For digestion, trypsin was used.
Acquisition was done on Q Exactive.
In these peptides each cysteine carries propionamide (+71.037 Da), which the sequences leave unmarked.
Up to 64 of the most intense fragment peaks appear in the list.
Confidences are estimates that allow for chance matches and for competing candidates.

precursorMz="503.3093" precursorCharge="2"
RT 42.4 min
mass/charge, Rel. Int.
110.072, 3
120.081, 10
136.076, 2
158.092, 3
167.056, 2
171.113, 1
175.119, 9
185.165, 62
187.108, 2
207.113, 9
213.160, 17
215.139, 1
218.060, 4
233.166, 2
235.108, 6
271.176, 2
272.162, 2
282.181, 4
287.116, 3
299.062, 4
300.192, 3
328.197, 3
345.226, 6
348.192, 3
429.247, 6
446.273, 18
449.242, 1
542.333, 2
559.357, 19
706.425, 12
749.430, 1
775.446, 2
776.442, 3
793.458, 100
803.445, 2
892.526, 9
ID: LVSFITGLR
Est. probability: 99%
Theoretical neutral mass: 1004.6019 Da
Share of listed intensity explained: 93%
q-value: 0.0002
Assignments: 175.119 -> y1 | 345.226 -> y3 | 446.273 -> y4 | 559.357 -> y5 | 706.425 -> y6 | 793.458 -> y7 | 892.526 -> y8 | 213.160 -> b2 | 300.192 -> b3 | 158.092 -> y1-NH3 | 271.176 -> y2-NH3 | 328.197 -> y3-NH3 | 775.446 -> y7-H2O | 282.181 -> b3-H2O | 429.247 -> b4-H2O | 542.333 -> b5-H2O | 185.165 -> a2 | 171.113 -> int(GL) | 187.108 -> int(VS) | 207.113 -> int(SF-CO) | 215.139 -> int(IT) | 235.108 -> int(SF) | 272.162 -> int(ITG) | 348.192 -> int(SFI) | 449.242 -> int(SFIT) | 120.081 -> F immonium